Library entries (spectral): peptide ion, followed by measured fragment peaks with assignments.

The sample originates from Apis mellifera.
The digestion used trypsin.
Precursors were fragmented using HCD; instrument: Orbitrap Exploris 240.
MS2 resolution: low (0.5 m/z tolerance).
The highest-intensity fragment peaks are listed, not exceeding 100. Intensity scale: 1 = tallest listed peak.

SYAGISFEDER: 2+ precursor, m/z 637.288
223.2 | 1.000 "a2"
926.5 | 0.650
215.2 | 0.527
304.2 | 0.372 "y2"
136.2 | 0.365 "imm. Y"
251.2 | 0.345 "b2"
243.2 | 0.323
129.2 | 0.290
783.4 | 0.276
224.2 | 0.260
175.2 | 0.246 "y1"
1024.6 | 0.244
927.5 | 0.214
782.4 | 0.199 "y6"
187.2 | 0.191
120.2 | 0.186 "imm. F"
953.5 | 0.179
199.3 | 0.170
272.2 | 0.163
228.2 | 0.159
201.2 | 0.152
227.2 | 0.145
361.3 | 0.139 "b4-H2O"
343.3 | 0.138
305.2 | 0.134
1054.6 | 0.133
147.2 | 0.132
244.2 | 0.131
197.2 | 0.129
173.2 | 0.127
360.2 | 0.125
185.2 | 0.115
226.2 | 0.115
171.2 | 0.114
217.2 | 0.114
130.2 | 0.110
284.2 | 0.109
322.2 | 0.107 "b3"
315.3 | 0.107
242.2 | 0.106
252.2 | 0.105
1025.6 | 0.105
241.2 | 0.104
202.2 | 0.102
344.3 | 0.102
325.2 | 0.099
159.1 | 0.099
357.3 | 0.098
216.2 | 0.098
273.2 | 0.097
207.2 | 0.096
225.2 | 0.093
300.3 | 0.093
200.3 | 0.091
235.2 | 0.089
245.2 | 0.089
388.3 | 0.088
784.3 | 0.088
379.2 | 0.088 "b4"
682.4 | 0.087
229.2 | 0.085
213.2 | 0.084
954.6 | 0.082
605.3 | 0.082
326.2 | 0.080
920.5 | 0.079
178.2 | 0.079
259.1 | 0.078
696.3 | 0.078
189.2 | 0.076
413.3 | 0.073
265.2 | 0.073
183.1 | 0.073
231.2 | 0.072
380.2 | 0.072
620.4 | 0.072
323.2 | 0.072
829.5 | 0.070
1023.6 | 0.069 "y9"
328.2 | 0.069
295.2 | 0.068
182.1 | 0.068
401.3 | 0.067 "y3-H2O"
169.3 | 0.067
264.3 | 0.066
952.5 | 0.066
263.2 | 0.064
310.3 | 0.064
143.3 | 0.064
395.3 | 0.062
282.2 | 0.061
294.2 | 0.060 "a3"
362.2 | 0.060
581.3 | 0.059
896.5 | 0.059
157.2 | 0.059 "y1-H2O"
464.2 | 0.058
317.2 | 0.058
320.2 | 0.057
311.2 | 0.057
Est. probability: 0.99

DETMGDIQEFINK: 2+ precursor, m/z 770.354
245.2 | 1.000 "b2"
217.1 | 0.790 "a2"
261.2 | 0.612 "y2"
328.2 | 0.524 "b3-H2O"
173.2 | 0.461
346.2 | 0.413 "b3"
201.3 | 0.406
157.1 | 0.333
1063.6 | 0.328 "y9"
205.1 | 0.325
233.2 | 0.320
1007.6 | 0.299
129.2 | 0.291 "y1-H2O"
136.2 | 0.285
521.4 | 0.249 "y4"
284.2 | 0.243
244.2 | 0.235 "y2-NH3"
258.2 | 0.231
405.2 | 0.228
1008.5 | 0.223
374.2 | 0.210 "y3"
130.2 | 0.208
199.2 | 0.205
415.2 | 0.196
300.2 | 0.195
215.2 | 0.193
185.2 | 0.192
383.2 | 0.186
229.2 | 0.180
211.3 | 0.175
181.2 | 0.174
147.2 | 0.173 "y1"
213.1 | 0.168
1064.6 | 0.162 "y9 isotope"
226.2 | 0.161
650.4 | 0.161 "y5"
329.2 | 0.151
371.3 | 0.144
227.2 | 0.138
304.2 | 0.136
310.1 | 0.135
183.2 | 0.135
357.3 | 0.134 "y3-NH3"
246.1 | 0.131
416.2 | 0.130
230.2 | 0.129
414.3 | 0.129
228.2 | 0.126
282.2 | 0.123
243.2 | 0.119 "y2-H2O"
372.2 | 0.119
159.1 | 0.116
286.2 | 0.113
314.2 | 0.113
342.3 | 0.113
302.1 | 0.112
569.4 | 0.112
203.3 | 0.111
267.1 | 0.110
515.2 | 0.109
240.2 | 0.106
186.2 | 0.106
242.2 | 0.104
266.2 | 0.104
187.2 | 0.103
516.2 | 0.102
891.6 | 0.102 "y7"
277.2 | 0.099
231.2 | 0.097
332.2 | 0.097
397.3 | 0.096
1006.6 | 0.096 "y8"
779.5 | 0.095
356.2 | 0.095
690.4 | 0.094
171.2 | 0.093
311.1 | 0.092
197.2 | 0.091
202.2 | 0.089
543.3 | 0.088
175.2 | 0.088
388.2 | 0.088
778.5 | 0.088 "y6"
433.2 | 0.087
514.2 | 0.086
724.6 | 0.084
761.5 | 0.084
285.1 | 0.084
674.4 | 0.083
544.3 | 0.083
200.2 | 0.083
216.1 | 0.083
218.1 | 0.083
518.2 | 0.082
326.3 | 0.082
283.2 | 0.081
389.2 | 0.081
387.3 | 0.080
212.2 | 0.080
631.3 | 0.079 "b6-H2O"
Est. probability: 0.99

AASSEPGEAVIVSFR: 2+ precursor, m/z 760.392
1074.7 | 1.000 "y10"
1075.7 | 0.502 "y10 isotope"
283.2 | 0.303
129.2 | 0.257
182.1 | 0.247
621.4 | 0.212 "y5"
284.2 | 0.189
355.2 | 0.170
143.2 | 0.165 "b2"
791.5 | 0.159 "y7"
977.6 | 0.146 "y9"
720.5 | 0.123 "y6"
409.3 | 0.119 "y3"
175.2 | 0.118 "y1"
978.7 | 0.117
286.1 | 0.116
199.2 | 0.109
508.3 | 0.109 "y4"
454.3 | 0.107
299.2 | 0.100 "b4-H2O"
281.2 | 0.098
230.2 | 0.092 "b3"
157.1 | 0.091 "y1-H2O"
136.2 | 0.087
227.2 | 0.087
169.1 | 0.082
357.2 | 0.081
185.2 | 0.081
187.2 | 0.081
270.1 | 0.076
410.3 | 0.076
276.2 | 0.074
201.2 | 0.073
614.2 | 0.073
920.6 | 0.072 "y8"
217.2 | 0.067
197.2 | 0.066
155.1 | 0.064
265.2 | 0.064
567.4 | 0.063
212.1 | 0.063 "b3-H2O"
183.2 | 0.062
341.1 | 0.056
147.2 | 0.055
256.1 | 0.054
412.2 | 0.053
830.4 | 0.053
1290.9 | 0.053
383.3 | 0.052
426.3 | 0.052
237.2 | 0.052
401.2 | 0.051
216.2 | 0.049
159.1 | 0.049
1203.7 | 0.049 "y11"
418.2 | 0.049 "a5"
428.2 | 0.048 "b5-H2O"
1123.5 | 0.048
215.2 | 0.047
228.2 | 0.046
254.2 | 0.045
296.2 | 0.044
433.2 | 0.044
314.2 | 0.044
165.1 | 0.043
272.2 | 0.043
322.2 | 0.042 "y2"
304.1 | 0.042
413.3 | 0.042
455.3 | 0.042
231.2 | 0.041
792.3 | 0.041
976.5 | 0.040
1204.7 | 0.040 "y11 isotope"
392.2 | 0.039 "y3-NH3"
1007.5 | 0.038
213.2 | 0.038
130.1 | 0.038
622.4 | 0.037 "y5 isotope"
245.2 | 0.037
288.1 | 0.036
207.2 | 0.036
792.6 | 0.036
258.1 | 0.036
365.3 | 0.036
252.2 | 0.035
353.4 | 0.035
209.2 | 0.034
282.3 | 0.033
1008.6 | 0.033
375.2 | 0.033
470.3 | 0.033
537.8 | 0.033
400.3 | 0.032
285.2 | 0.032
317.2 | 0.032 "b4"
961.6 | 0.032
378.2 | 0.032
539.4 | 0.032
385.1 | 0.032
Est. probability: 0.99

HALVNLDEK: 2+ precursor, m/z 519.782
110.2 | 1.000
209.2 | 0.774 "b2"
227.2 | 0.711
129.2 | 0.624 "y1-H2O"
136.2 | 0.583
147.2 | 0.453 "y1"
181.2 | 0.432 "a2"
130.2 | 0.420
258.2 | 0.396 "y2-H2O"
199.2 | 0.388
276.2 | 0.291 "y2"
185.2 | 0.278
304.3 | 0.244 "b3-H2O"
120.1 | 0.229
340.3 | 0.218
182.2 | 0.217
210.2 | 0.215
259.2 | 0.210
322.3 | 0.203 "b3"
102.1 | 0.196
214.1 | 0.193
173.2 | 0.182
183.2 | 0.179
421.3 | 0.178 "b4"
175.2 | 0.176
157.2 | 0.176
628.4 | 0.174
295.2 | 0.165
249.2 | 0.163
391.2 | 0.163 "y3"
764.5 | 0.161
240.1 | 0.161
111.1 | 0.160
902.5 | 0.156
215.2 | 0.144
422.3 | 0.139
228.2 | 0.138
327.3 | 0.132
535.3 | 0.131 "b5"
831.6 | 0.130
743.4 | 0.130
277.2 | 0.130
200.2 | 0.126
201.2 | 0.125
159.2 | 0.125
392.3 | 0.123
323.3 | 0.122
373.2 | 0.122
261.2 | 0.117
279.2 | 0.115
187.2 | 0.113
229.1 | 0.110
244.3 | 0.109
186.2 | 0.106
243.3 | 0.103
305.3 | 0.103
399.2 | 0.103
283.2 | 0.102
504.3 | 0.102 "y4"
260.2 | 0.102
355.1 | 0.097
646.3 | 0.095
372.2 | 0.094
211.2 | 0.094
536.5 | 0.093
197.2 | 0.093
213.1 | 0.093
226.2 | 0.092
241.2 | 0.092
791.5 | 0.091
171.2 | 0.090
718.3 | 0.089
166.2 | 0.086
389.3 | 0.086
230.2 | 0.084
390.2 | 0.084
629.4 | 0.083
284.2 | 0.083
619.4 | 0.082
502.3 | 0.082
169.2 | 0.081
167.2 | 0.080
512.2 | 0.079
143.2 | 0.077
131.2 | 0.076
180.3 | 0.076
268.3 | 0.076 "b5++"
344.2 | 0.075
536.2 | 0.074
343.2 | 0.073
223.3 | 0.073
299.2 | 0.073
548.4 | 0.070
231.2 | 0.070
346.2 | 0.069
358.2 | 0.068
457.3 | 0.068
141.1 | 0.067
155.2 | 0.067
233.2 | 0.066
Est. probability: 0.99

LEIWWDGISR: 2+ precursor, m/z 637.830
243.2 | 1.000 "b2"
215.2 | 0.686 "a2"
432.3 | 0.633 "y4"
733.4 | 0.580 "y6"
919.5 | 0.511 "y7"
159.1 | 0.376 "imm. W"
136.2 | 0.311
920.5 | 0.255 "y7 isotope"
547.3 | 0.248 "y5"
1032.6 | 0.225 "y8"
734.4 | 0.210 "y6 isotope"
175.2 | 0.206 "y1"
1033.5 | 0.191
120.1 | 0.185
141.2 | 0.182
356.2 | 0.174 "b3"
272.2 | 0.168
244.2 | 0.165
130.1 | 0.161
216.2 | 0.161
245.2 | 0.139
433.4 | 0.135 "y4 isotope"
187.2 | 0.133
129.2 | 0.125
300.2 | 0.114
185.2 | 0.111
249.2 | 0.109
959.6 | 0.098
227.2 | 0.096
147.2 | 0.091
262.2 | 0.088 "y2"
201.2 | 0.086
426.2 | 0.082
217.2 | 0.079
327.2 | 0.079
373.2 | 0.077
242.2 | 0.075
183.2 | 0.074
213.2 | 0.074
171.1 | 0.073
170.1 | 0.072
197.1 | 0.071
429.3 | 0.071
240.1 | 0.070
199.2 | 0.068
715.5 | 0.067 "y6-H2O"
233.2 | 0.064
415.3 | 0.063 "y4-NH3"
298.2 | 0.062
397.3 | 0.059
277.2 | 0.059
357.2 | 0.059
235.2 | 0.058
286.2 | 0.057
214.1 | 0.057
444.3 | 0.057
325.3 | 0.057
1161.7 | 0.057 "y9"
202.2 | 0.057
219.1 | 0.056
561.3 | 0.056
542.4 | 0.056 "b4"
328.1 | 0.055
239.3 | 0.055
548.5 | 0.055 "y5 isotope"
258.2 | 0.054
276.3 | 0.054
384.2 | 0.054
229.1 | 0.053
247.2 | 0.053
383.2 | 0.053
169.2 | 0.052
414.2 | 0.051
301.2 | 0.050
263.2 | 0.050
426.5 | 0.050
602.3 | 0.049
132.2 | 0.049
167.1 | 0.049
355.2 | 0.049
285.2 | 0.049
409.2 | 0.049
160.1 | 0.049
261.2 | 0.049
440.2 | 0.048
341.3 | 0.048
539.3 | 0.048
225.2 | 0.048 "b2-H2O"
299.1 | 0.047
251.1 | 0.047
310.2 | 0.046
412.5 | 0.045
221.1 | 0.045
226.2 | 0.045
545.3 | 0.045
267.3 | 0.045
311.3 | 0.044
259.2 | 0.044
497.3 | 0.044
359.2 | 0.043
Est. probability: 0.99